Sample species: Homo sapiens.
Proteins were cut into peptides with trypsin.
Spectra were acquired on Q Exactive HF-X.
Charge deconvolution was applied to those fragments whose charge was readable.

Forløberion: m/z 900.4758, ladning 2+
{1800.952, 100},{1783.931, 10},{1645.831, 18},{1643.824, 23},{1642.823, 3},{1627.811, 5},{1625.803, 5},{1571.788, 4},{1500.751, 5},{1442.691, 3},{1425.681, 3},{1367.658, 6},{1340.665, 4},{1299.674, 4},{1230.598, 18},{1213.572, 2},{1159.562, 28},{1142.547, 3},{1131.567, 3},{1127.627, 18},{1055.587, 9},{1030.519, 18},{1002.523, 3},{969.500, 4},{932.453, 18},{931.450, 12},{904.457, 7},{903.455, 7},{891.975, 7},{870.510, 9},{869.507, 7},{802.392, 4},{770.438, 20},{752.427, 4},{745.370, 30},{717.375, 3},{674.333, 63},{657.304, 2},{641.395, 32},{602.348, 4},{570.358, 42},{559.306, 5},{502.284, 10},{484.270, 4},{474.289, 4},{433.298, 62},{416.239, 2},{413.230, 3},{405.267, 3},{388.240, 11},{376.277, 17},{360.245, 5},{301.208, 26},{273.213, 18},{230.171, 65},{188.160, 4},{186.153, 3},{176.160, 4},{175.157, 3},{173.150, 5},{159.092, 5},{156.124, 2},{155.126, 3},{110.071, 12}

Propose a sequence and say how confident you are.
- (+229.16)-ASNGDAWVEAHGK(+229.16), 99%

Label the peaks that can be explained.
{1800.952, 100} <unknown>,{1783.931, 10} <unknown>,{1645.831, 18} <unknown>,{1643.824, 23} <unknown>,{1642.823, 3} <unknown>,{1627.811, 5} <unknown>,{1625.803, 5} <unknown>,{1571.788, 4} <unknown>,{1500.751, 5} <unknown>,{1442.691, 3} <unknown>,{1425.681, 3} <unknown>,{1367.658, 6} <b11>,{1340.665, 4} <unknown>,{1299.674, 4} <unknown>,{1230.598, 18} <b10>,{1213.572, 2} <b10-17>,{1159.562, 28} <b9>,{1142.547, 3} <unknown>,{1131.567, 3} <a9>,{1127.627, 18} <unknown>,{1055.587, 9} <y7>,{1030.519, 18} <b8>,{1002.523, 3} <a8>,{969.500, 4} <unknown>,{932.453, 18} <unknown>,{931.450, 12} <b7>,{904.457, 7} <a7+i>,{903.455, 7} <a7>,{891.975, 7} <unknown>,{870.510, 9} <unknown>,{869.507, 7} <y6>,{802.392, 4} <unknown>,{770.438, 20} <y5>,{752.427, 4} <y5-18>,{745.370, 30} <b6>,{717.375, 3} <a6>,{674.333, 63} <b5>,{657.304, 2} <b5-17>,{641.395, 32} <y4>,{602.348, 4} <unknown>,{570.358, 42} <y3>,{559.306, 5} <b4>,{502.284, 10} <b3>,{484.270, 4} <b3-18>,{474.289, 4} <a3>,{433.298, 62} <y2>,{416.239, 2} <unknown>,{413.230, 3} <unknown>,{405.267, 3} <unknown>,{388.240, 11} <b2>,{376.277, 17} <y1>,{360.245, 5} <a2>,{301.208, 26} <b1>,{273.213, 18} <a1>,{230.171, 65} <tag ion>,{188.160, 4} <unknown>,{186.153, 3} <unknown>,{176.160, 4} <unknown>,{175.157, 3} <unknown>,{173.150, 5} <unknown>,{159.092, 5} <imm(W)>,{156.124, 2} <unknown>,{155.126, 3} <unknown>,{110.071, 12} <imm(H)>

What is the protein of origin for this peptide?
Stress-70 protein, mitochondrial (HSPA9, P38646), residues 147 to 159.